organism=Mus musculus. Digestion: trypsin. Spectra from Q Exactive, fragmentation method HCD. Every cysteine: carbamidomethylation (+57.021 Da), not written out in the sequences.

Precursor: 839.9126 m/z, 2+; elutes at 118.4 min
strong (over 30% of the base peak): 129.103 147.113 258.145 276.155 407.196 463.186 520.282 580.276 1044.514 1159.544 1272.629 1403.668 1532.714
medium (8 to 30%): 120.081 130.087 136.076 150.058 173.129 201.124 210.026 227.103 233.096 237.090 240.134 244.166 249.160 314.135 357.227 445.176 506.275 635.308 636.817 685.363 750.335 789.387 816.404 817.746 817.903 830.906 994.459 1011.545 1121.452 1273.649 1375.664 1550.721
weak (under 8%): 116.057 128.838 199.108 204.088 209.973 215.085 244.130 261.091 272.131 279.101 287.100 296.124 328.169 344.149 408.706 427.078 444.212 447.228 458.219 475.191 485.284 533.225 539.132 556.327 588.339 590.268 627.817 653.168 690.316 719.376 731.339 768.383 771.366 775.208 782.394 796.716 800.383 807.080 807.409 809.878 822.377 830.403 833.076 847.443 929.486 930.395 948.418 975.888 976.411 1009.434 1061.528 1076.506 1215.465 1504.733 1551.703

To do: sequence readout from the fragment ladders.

The neutral mass of the precursor (m/z 839.9126, 2+) is 1677.811 Da.

y ladder, starting at 19.018 for water plus a proton, read from the C-terminus:
y1 147.113: +128.095 = K
y2 276.155: +129.042 = E
y3 407.196: +131.041 = M
y4 520.282: +113.086 = L/I
y5 635.308: +115.026 = D
y6 750.335: +115.027 = D
y8 994.459: +244.124 = possibly F + P, or L/I + M
Step from the final y ion to the whole peptide (MH+): 684.36 = an unread stretch

The b series goes from the N-terminus, and its starting value is a proton (1.007):
b2 201.124: +200.117 = possibly L/I + S, or T + V
b3 357.227: +156.103 = R
b4 485.284: +128.057 = Q
b5 556.327: +71.043 = A
b6 685.363: +129.036 = E
b7 816.404: +131.041 = M
b8 929.486: +113.082 = L/I
b9 1044.514: +115.028 = D
b10 1159.544: +115.030 = D
b11 1272.629: +113.085 = L/I
b12 1403.668: +131.039 = M
b13 1532.714: +129.046 = E
Delta (MH+ - H2O - last b): 128.09 = K

So far the sequence reads <200.117>RQAEMLDDLMEK, with masses in place of the unread parts. L = Leu or Ile.

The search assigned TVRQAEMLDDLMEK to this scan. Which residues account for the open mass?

200.117 = TV (calculated 200.116)
Calculated mass 1677.807 Da; observed 1677.811 Da.

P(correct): 99%
Interpreted peaks:
y1 147.113
y2 276.155
y3 407.196
y4 520.282
y5 635.308
y6 750.335
y8 994.459
y13(2+) 789.387
b2 201.124
b3 357.227
b4 485.284
b5 556.327
b6 685.363
b7 816.404
b7(2+) 408.706
b8 929.486
b9 1044.514
b10 1159.544
b10(2+) 580.276
b11 1272.629
b11(2+) 636.817
b12 1403.668
b13 1532.714
y1-H2O 129.103
y1-NH3 130.087
y2-H2O 258.145
y12-NH3(2+) 731.339
b11-H2O(2+) 627.817
a2 173.129
a12 1375.664
precursor-H2O(2+) 830.906
internal-EM-CO 233.096
internal-EM 261.091